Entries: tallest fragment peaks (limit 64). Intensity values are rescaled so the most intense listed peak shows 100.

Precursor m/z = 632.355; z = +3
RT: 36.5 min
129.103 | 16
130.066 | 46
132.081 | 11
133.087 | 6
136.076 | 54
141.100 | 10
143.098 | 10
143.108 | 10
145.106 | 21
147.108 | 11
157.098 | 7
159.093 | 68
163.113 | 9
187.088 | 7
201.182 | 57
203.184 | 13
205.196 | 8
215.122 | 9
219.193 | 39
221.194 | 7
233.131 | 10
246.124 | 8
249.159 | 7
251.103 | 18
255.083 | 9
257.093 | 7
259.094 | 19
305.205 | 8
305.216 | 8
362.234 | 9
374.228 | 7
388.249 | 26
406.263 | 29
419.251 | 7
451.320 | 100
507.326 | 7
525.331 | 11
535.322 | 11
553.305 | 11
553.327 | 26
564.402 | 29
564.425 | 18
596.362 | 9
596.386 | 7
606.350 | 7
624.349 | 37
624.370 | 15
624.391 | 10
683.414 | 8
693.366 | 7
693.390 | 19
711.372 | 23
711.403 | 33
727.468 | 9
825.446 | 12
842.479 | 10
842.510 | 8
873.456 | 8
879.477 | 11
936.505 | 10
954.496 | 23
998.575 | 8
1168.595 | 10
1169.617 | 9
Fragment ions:
129.103 internal-GV-CO
136.076 immonium Y
157.098 internal-GV
159.093 immonium W
406.263 b1
451.320 y1
525.331 a2
535.322 b2-H2O
553.327 b2
564.402 y2
596.362 a3
606.350 b3-H2O
624.370 b3
693.390 b4-H2O
711.403 b4
727.468 y3
842.479 y4
879.477 b5-H2O
936.505 b6-H2O
954.496 b6
998.575 y6
1168.595 b8
Match: [iTRAQ8plex]-TFASWGVDYLK[iTRAQ8plex] [0.99]
Modified residues: an iTRAQ 8-plex tag on the N-terminus and an iTRAQ 8-plex tag on K11; Elemental formula: C76[13C]14H135N19[15N]2O23; Calculated mass: 1894.0450 Da; Share of listed intensity explained: 47%; Backbone bonds with an ion: 10 of 10; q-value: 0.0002; From protein: Alpha-galactosidase (Ahy_B05g074294, A0A444YYF7); Protein positions: 160-170

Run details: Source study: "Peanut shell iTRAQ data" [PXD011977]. Sample source (organism): Arachis hypogaea. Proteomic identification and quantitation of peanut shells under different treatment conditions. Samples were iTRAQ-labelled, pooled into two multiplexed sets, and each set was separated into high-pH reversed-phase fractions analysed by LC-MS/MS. The proteins underwent trypsin digestion. Instrument: TripleTOF 5600.